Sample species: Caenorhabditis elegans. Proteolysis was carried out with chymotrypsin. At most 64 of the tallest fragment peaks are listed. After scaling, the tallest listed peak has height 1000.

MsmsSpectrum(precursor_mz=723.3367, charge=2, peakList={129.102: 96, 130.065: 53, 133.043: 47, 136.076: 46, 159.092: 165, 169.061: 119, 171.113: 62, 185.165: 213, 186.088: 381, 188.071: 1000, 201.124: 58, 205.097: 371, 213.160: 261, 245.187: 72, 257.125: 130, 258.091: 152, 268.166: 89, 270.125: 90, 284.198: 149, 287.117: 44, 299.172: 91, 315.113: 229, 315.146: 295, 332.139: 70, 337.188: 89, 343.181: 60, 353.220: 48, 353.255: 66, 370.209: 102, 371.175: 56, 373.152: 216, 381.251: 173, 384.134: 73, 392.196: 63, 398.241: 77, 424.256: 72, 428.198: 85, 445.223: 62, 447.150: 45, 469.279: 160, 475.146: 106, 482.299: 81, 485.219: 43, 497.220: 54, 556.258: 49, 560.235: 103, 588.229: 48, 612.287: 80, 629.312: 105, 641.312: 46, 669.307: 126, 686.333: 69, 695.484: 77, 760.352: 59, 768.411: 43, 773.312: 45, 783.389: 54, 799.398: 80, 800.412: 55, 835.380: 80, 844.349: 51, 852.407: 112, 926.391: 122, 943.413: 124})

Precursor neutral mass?
Mass (neutral) 1444.659 Da, computed as (m/z − 1.00728) × 2.

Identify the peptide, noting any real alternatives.
VLANAC[+57.0215]GPC[+57.0215]IGQW [99%]

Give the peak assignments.
y1 +W = 205.097; y6 = 760.352; b2 +VL = 213.160; b3 +A = 284.198; b4 +N = 398.241; b5 +A = 469.279; b6 +C[+57.0215] = 629.312; b7 +G = 686.333; b8 +P = 783.389; b9 +C[+57.0215] = 943.413; y2-H2O = 315.146; y3-NH3 = 373.152; b6-NH3 = 612.287; b7-NH3 = 669.307; b9-NH3 = 926.391; a2 = 185.165; ANA internal = 257.125; LAN internal = 299.172; C[+57.0215]GP internal = 315.113; LANA internal = 370.209; PC[+57.0215]I internal = 371.175; GPC[+57.0215]I internal = 428.198; C[+57.0215]GPC[+57.0215] internal = 475.146; PC[+57.0215]IGQ internal = 556.258; immonium C(cam) = 133.043; immonium W = 159.092

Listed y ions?
y1 and y6.

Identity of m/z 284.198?
The peak at m/z 284.198 is assigned to b3, which represents the first 3 residues (VLA), charge 1+.